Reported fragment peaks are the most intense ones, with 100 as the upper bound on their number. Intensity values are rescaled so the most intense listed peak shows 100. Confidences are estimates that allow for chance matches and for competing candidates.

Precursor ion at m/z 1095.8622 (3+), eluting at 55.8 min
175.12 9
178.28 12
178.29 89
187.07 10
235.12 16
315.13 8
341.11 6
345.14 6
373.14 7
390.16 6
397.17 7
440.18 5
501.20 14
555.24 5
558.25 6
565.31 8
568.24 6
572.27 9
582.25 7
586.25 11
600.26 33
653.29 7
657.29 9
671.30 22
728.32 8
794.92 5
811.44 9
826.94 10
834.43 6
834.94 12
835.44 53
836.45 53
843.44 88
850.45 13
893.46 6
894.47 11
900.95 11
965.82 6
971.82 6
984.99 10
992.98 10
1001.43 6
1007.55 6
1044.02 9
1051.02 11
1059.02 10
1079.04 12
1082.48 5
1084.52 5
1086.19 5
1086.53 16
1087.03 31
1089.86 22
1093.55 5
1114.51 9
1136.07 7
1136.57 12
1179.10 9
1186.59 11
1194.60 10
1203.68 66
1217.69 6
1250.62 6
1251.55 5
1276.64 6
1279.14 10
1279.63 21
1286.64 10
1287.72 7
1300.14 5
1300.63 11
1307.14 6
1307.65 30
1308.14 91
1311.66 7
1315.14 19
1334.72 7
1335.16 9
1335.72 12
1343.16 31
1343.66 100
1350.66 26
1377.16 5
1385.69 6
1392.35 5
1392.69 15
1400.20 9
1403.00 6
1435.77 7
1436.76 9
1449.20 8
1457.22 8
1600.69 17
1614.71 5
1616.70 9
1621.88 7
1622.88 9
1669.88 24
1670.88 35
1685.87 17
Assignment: unidentified

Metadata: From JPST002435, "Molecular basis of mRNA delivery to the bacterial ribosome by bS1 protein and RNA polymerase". Source species: Escherichia coli. Recorded for this sample: fraction: peptide SEC fraction 6. Protein cleavage by trypsin. MS/MS on Orbitrap Fusion Lumos, fragmentation by HCD.